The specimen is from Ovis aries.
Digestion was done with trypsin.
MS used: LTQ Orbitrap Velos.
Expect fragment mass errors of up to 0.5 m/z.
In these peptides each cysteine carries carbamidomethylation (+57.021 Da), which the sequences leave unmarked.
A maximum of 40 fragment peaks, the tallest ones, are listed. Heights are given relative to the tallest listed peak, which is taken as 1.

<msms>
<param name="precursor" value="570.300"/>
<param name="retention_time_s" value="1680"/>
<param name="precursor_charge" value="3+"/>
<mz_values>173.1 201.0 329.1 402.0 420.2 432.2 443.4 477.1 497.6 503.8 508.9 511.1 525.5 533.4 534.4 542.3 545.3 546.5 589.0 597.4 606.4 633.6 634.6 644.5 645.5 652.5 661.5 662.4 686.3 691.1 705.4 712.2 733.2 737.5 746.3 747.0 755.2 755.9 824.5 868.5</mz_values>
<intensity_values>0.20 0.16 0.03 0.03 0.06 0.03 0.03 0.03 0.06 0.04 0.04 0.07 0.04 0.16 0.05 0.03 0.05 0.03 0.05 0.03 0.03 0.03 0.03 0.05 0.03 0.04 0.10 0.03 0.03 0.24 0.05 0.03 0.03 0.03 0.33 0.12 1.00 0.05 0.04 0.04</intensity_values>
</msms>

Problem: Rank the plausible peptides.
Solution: TVQNEANKYQLSVSK [0.99]

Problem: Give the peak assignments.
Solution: 173.1 a2, 201.0 b2, 329.1 b3, 420.2 y4, 533.4 y5, 534.4 y5 13C, 589.0 b10 2+, 661.5 y6, 662.4 y6 13C, 691.1 y12 2+, 746.3 y13-H2O 2+ or y13-NH3 2+, 755.2 y13 2+, 824.5 y7

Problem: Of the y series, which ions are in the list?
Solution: y4, y5, y6, y7, y12 and y13.